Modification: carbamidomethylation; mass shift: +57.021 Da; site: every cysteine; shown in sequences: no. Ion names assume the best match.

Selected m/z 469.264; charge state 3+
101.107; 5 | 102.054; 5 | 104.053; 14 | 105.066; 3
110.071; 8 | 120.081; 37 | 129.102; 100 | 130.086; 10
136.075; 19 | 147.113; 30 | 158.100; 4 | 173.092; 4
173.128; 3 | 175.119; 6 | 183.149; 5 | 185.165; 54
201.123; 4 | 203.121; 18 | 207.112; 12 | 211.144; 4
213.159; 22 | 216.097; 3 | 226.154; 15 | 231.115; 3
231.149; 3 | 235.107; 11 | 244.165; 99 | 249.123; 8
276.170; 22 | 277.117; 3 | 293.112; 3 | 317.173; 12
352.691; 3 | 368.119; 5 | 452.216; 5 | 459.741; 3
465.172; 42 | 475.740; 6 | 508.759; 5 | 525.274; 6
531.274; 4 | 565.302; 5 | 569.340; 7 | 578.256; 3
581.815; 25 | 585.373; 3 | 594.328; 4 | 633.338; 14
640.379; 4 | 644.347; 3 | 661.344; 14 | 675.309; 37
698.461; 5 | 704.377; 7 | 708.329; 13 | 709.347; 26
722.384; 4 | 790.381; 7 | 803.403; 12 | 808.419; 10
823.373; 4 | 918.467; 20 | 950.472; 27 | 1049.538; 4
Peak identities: 129.102 is y1-H2O; 244.165 is y2; 185.165 is a2; 465.172 is internal PHDD; 675.309 is internal PLPHDD; 120.081 is imm. F; 147.113 is y1; 581.815 is b10++; 213.159 is b2; 918.467 is y8; 226.154 is y2-H2O; 708.329 is y6; 803.403 is y7-H2O; 130.086 is y1-NH3; 110.071 is imm. H; 368.119 is internal HDD; 101.107 is imm. K; 698.461 is b6; 459.741 is y8++; 585.373 is b5
Leading candidate: LVFKPLPHDDPK (0.99)
Mods: none | Formula: C67H104N16O17 | Calculated mass: 1404.7765 Da | Explained intensity: 61% | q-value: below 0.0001 | Measured neutral mass: 1404.770 Da | Residues whose order the peaks leave open: L1-V2, F3-K4, P7-D10

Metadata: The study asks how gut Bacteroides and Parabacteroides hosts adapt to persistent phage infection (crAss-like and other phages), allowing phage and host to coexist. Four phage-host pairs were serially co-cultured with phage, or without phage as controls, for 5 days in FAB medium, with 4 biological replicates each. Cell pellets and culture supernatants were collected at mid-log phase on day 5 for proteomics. Proteolytic enzyme: trypsin. Instrument and fragmentation method: Orbitrap Exploris 480, HCD.